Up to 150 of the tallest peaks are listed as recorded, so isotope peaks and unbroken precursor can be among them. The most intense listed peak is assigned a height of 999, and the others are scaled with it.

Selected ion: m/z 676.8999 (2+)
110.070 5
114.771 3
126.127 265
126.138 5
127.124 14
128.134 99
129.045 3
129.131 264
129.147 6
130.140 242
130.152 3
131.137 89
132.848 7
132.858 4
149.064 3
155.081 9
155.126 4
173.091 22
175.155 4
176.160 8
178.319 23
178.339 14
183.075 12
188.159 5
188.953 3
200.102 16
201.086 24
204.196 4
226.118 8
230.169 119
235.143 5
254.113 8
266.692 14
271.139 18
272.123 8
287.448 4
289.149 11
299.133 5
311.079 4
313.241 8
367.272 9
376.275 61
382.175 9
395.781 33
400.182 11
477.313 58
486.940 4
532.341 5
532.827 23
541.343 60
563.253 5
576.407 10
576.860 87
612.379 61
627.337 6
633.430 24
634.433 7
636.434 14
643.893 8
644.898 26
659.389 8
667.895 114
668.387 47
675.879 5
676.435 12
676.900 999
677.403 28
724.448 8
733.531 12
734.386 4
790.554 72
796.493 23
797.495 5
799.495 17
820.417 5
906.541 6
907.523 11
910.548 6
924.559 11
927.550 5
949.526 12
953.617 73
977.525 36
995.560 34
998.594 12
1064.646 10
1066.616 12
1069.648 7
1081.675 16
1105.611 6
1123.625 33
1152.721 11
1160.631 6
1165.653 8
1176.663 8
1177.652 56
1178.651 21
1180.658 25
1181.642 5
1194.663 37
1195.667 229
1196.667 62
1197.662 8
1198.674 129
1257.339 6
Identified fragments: precursor²⁺ 676.900 | reporter 126.127 | reporter 129.131 | reporter 130.140 | tag ion 230.169 | precursor-H2O²⁺ 667.895 | reporter 128.134 | reporter 131.137 | y(6)²⁺ 576.860 | y(4) 953.617 | y(3) 790.554 | y(1) 376.275 | y(7)²⁺ 612.379 | y(5)²⁺ 541.343 | y(4)²⁺ 477.313 | precursor-NH3²⁺ 668.387 | b(7) 977.525 | precursor²⁺ 13C 677.403 | b(2) 201.086 | y(5)-NH3²⁺ 532.827 | a(2) 173.091 | int(AAQ) 271.139 | y(5) 1081.675 | int(AQ) 200.102 | reporter 127.124 | a(7) 949.526 | y(2) 733.531 | b(2)-H2O 183.075 | b(4) 400.182 | y(6) 1152.721 | y(5)-NH3 1064.646 | b(4)-H2O 382.175 | b(3)-H2O 254.113 | b(3) 272.123
Suggested sequence: EAAQYGK(+229.16)K(+229.16) (very high, 99%)
Modifications: a TMT 6/10/11-plex tag on K7 and a TMT 6/10/11-plex tag on K8; Elemental formula: C55[13C]8H103N13[15N]2O17; Intensity explained: 72%; Backbone bonds with an ion: 7 of 7; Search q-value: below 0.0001; Protein match: Thioredoxin reductase 1, cytoplasmic (TXNRD1, Q16881); Protein positions: 180-187; Protein's organism: Homo sapiens; Order not fixed by the main ion series: none

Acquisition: Species sampled: Homo sapiens. Experimental condition: material: cultured cells. Protein cleavage by trypsin. MS2 spectra: HCD, acquired on Orbitrap Fusion Lumos.